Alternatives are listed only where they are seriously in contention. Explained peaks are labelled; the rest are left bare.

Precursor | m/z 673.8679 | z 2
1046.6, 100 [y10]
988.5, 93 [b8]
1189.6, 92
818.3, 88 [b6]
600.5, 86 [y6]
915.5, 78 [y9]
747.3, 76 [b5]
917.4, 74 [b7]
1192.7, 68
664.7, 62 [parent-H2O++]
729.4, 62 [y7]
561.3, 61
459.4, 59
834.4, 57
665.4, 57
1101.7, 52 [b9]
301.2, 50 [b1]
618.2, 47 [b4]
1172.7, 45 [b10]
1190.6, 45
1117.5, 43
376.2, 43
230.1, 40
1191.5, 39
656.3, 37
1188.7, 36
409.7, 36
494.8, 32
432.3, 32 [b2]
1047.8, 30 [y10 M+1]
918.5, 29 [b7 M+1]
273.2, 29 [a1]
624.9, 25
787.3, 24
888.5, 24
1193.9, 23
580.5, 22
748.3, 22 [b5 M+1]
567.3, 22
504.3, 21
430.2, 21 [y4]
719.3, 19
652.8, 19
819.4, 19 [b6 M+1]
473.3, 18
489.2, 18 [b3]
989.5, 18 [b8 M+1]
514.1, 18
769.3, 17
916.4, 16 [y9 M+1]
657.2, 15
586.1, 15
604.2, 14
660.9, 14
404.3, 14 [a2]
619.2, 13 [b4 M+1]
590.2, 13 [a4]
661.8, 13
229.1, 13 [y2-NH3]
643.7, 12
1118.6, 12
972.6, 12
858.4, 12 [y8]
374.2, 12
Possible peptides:
1. (+229.16)-AMGEQ(+0.98)AVALAR (very high)
PTMs: a TMT 6/10/11-plex tag on the N-terminus and deamidation on Q5
Elemental formula: C54[13C]4H100N15[15N]O18S
Error: -1.1 ppm
Matched intensity: 52%
Cleavages seen: 10 of 10
Organism: Homo sapiens
Stretches of unproven order: none

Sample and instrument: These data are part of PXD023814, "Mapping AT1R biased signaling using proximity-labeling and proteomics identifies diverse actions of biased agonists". The sample analysed here came from Homo sapiens. Digested with trypsin. The fragmentation method was CID. Fragments were measured at unit resolution, so match them within 0.5 m/z.